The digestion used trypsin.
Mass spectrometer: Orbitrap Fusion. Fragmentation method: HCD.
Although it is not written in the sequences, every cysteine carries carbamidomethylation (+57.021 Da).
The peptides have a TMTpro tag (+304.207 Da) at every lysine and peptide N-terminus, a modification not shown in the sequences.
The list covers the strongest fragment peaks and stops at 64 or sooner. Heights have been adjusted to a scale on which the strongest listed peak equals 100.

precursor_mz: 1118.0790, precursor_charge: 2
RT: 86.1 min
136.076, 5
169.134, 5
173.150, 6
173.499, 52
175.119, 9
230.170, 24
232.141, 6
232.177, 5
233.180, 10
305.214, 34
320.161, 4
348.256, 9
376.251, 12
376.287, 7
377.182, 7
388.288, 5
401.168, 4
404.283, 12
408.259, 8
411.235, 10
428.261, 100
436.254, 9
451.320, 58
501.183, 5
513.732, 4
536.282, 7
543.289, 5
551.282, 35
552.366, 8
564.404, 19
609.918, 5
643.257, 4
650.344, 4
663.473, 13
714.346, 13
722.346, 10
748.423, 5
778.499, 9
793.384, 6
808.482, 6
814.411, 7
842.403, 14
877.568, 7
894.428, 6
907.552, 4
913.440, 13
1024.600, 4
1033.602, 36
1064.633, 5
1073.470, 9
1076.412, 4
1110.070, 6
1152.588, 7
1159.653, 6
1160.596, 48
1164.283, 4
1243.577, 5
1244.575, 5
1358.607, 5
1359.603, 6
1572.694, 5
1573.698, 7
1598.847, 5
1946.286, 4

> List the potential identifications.
* MDYQACVADVDVLK, 0.90

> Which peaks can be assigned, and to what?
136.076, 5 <Imm-Y>
169.134, 5 <unassigned>
173.150, 6 <unassigned>
173.499, 52 <unassigned>
175.119, 9 <unassigned>
230.170, 24 <unassigned>
232.141, 6 <unassigned>
232.177, 5 <unassigned>
233.180, 10 <unassigned>
305.214, 34 <whole tag>
320.161, 4 <unassigned>
348.256, 9 <unassigned>
376.251, 12 <unassigned>
376.287, 7 <unassigned>
377.182, 7 <unassigned>
388.288, 5 <unassigned>
401.168, 4 <int(ADVD)>
404.283, 12 <unassigned>
408.259, 8 <a1>
411.235, 10 <unassigned>
428.261, 100 <unassigned>
436.254, 9 <b1>
451.320, 58 <y1>
501.183, 5 <unassigned>
513.732, 4 <unassigned>
536.282, 7 <unassigned>
543.289, 5 <unassigned>
551.282, 35 <b2>
552.366, 8 <unassigned>
564.404, 19 <y2>
609.918, 5 <unassigned>
643.257, 4 <unassigned>
650.344, 4 <unassigned>
663.473, 13 <y3>
714.346, 13 <b3>
722.346, 10 <unassigned>
748.423, 5 <unassigned>
778.499, 9 <y4>
793.384, 6 <unassigned>
808.482, 6 <unassigned>
814.411, 7 <a4>
842.403, 14 <b4>
877.568, 7 <y5>
894.428, 6 <unassigned>
907.552, 4 <unassigned>
913.440, 13 <b5>
1024.600, 4 <unassigned>
1033.602, 36 <unassigned>
1064.633, 5 <unassigned>
1073.470, 9 <b6>
1076.412, 4 <unassigned>
1110.070, 6 <unassigned>
1152.588, 7 <unassigned>
1159.653, 6 <unassigned>
1160.596, 48 <unassigned>
1164.283, 4 <unassigned>
1243.577, 5 <b8>
1244.575, 5 <b8 13C>
1358.607, 5 <b9>
1359.603, 6 <b9 13C>
1572.694, 5 <b11>
1573.698, 7 <b11 13C>
1598.847, 5 <unassigned>
1946.286, 4 <unassigned>

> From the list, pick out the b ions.
b1, b2, b3, b4, b5, b6, b8, b9 and b11.